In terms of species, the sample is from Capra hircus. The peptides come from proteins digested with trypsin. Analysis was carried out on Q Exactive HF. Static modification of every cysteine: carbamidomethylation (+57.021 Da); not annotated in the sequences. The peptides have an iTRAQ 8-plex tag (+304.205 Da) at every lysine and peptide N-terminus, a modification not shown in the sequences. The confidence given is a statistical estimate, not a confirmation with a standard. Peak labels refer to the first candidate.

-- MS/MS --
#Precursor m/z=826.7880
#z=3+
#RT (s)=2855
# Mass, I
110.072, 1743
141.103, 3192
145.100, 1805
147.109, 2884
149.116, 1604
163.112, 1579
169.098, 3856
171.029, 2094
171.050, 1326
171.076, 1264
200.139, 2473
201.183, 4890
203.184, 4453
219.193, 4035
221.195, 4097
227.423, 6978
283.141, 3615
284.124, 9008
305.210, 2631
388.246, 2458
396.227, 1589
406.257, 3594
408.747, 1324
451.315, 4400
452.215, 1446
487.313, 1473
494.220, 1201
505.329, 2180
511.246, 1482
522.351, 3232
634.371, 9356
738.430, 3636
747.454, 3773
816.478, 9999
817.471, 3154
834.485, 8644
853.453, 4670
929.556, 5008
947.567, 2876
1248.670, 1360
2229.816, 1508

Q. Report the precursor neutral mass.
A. It comes to 2477.342 Da, via (m/z − 1.00728) × 3.

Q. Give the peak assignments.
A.
m/z 451.315: y1
m/z 522.351: y2
m/z 738.430: y4
m/z 853.453: y5
m/z 1248.670: y9
m/z 406.257: b1
m/z 505.329: b2
m/z 634.371: b3
m/z 747.454: b4
m/z 834.485: b5
m/z 947.567: b6
m/z 487.313: b2-H2O
m/z 816.478: b5-H2O
m/z 929.556: b6-H2O
m/z 141.103: int PA-CO
m/z 169.098: int PA
m/z 283.141: int PAN
m/z 284.124: int PAD
m/z 452.215: int PADPA
m/z 511.246: int PANLD
m/z 305.210: tag ion

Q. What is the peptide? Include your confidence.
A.
1. TVELSIPADPANLDSEAK, probability 99%

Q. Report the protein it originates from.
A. Acetyl-CoA carboxylase 1 (A0A8C2RTL3), residues 2028 to 2045; the same sequence is also encoded elsewhere (other genes: 3).